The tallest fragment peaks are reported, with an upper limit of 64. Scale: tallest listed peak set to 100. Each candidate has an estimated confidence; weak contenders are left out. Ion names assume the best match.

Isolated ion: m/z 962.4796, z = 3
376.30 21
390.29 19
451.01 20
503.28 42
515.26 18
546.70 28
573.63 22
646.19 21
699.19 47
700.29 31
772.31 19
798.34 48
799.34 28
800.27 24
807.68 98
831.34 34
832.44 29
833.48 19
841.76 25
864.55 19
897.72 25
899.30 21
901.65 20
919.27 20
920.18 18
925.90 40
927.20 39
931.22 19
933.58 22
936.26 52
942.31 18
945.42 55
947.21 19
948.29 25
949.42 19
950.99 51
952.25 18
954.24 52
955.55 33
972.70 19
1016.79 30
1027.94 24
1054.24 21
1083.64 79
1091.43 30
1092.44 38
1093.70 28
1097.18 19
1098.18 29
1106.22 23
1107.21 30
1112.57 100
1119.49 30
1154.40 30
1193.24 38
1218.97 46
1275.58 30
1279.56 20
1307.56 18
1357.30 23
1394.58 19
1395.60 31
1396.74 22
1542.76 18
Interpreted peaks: {"451.01": "y3", "954.24": "y7", "1091.43": "y8", "1307.56": "y10", "1394.58": "y11", "1093.70": "y18^2+", "503.28": "b2", "699.19": "b4", "798.34": "b5", "899.30": "b6", "897.72": "b14^2+", "1097.18": "b17^2+", "799.34": "b5 M+1"}
Proposed peptides: {"(tmt)-C(cam)IPVVTNMEAFSSEHFNLEIYR": "very strong"}
Mods: a TMT 6/10/11-plex tag on the N-terminus and carbamidomethylation on C1 | Share of listed intensity explained: 20% | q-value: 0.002 | Organism: Homo sapiens | Specificity: one end was not made by the enzyme

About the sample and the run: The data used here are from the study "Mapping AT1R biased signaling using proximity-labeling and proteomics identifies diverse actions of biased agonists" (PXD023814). Species sampled: Homo sapiens. Recorded for this sample: material: cells (streptavidin-enriched proximity-labeled proteins); genotype: doxycycline-inducible AT1R-APEX overexpression; extract: biotin-streptavidin enrichment; method: TMT multiplexed labeling, Orbitrap. The proteins underwent trypsin digestion. Fragmented by CID. Fragment m/z values are accurate only to about 0.5.